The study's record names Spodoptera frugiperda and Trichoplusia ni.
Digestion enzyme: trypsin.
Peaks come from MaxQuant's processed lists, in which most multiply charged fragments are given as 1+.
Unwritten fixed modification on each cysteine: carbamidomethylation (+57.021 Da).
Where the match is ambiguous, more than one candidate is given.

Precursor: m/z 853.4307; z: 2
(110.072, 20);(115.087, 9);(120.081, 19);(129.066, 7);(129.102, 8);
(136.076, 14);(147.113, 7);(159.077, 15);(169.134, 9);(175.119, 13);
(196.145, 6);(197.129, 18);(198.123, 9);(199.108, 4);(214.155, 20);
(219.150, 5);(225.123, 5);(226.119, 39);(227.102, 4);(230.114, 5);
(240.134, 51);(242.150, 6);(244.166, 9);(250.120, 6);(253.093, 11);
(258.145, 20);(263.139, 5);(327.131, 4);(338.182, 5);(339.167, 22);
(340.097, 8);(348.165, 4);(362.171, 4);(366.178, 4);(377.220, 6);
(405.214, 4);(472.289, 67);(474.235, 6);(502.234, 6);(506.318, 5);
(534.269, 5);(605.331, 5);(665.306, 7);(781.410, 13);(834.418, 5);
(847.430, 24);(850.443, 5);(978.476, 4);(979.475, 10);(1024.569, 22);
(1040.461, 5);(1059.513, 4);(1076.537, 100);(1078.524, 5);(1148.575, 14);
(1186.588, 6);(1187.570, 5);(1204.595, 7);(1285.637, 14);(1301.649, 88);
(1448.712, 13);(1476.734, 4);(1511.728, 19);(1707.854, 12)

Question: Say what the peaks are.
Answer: {"y1": 175.12, "y7": 850.44, "y9": 1076.54, "y10": 1204.60, "y11": 1301.65, "y12": 1448.71, "b2": 159.08, "b3": 258.15, "b4": 405.21, "y9-NH3": 1059.51, "y10-H2O": 1186.59, "y10-NH3": 1187.57, "b3-H2O": 240.13, "a4": 377.22, "int(PQ-CO)": 198.12, "int(PE-CO)": 199.11, "int(PQ)": 226.12, "int(PE)": 227.10, "immonium F": 120.08}

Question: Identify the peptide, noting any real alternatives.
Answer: ASVFPQPENTEAFIR [99%]

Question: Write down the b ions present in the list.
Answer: b2, b3 and b4.

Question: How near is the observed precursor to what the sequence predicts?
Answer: The calculated value is m/z 853.4308, and the resulting error is -0.2 ppm.

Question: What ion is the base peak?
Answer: At m/z 1076.537 the ion is y9, which denotes the last 9 residues (PENTEAFIR), charge 1+.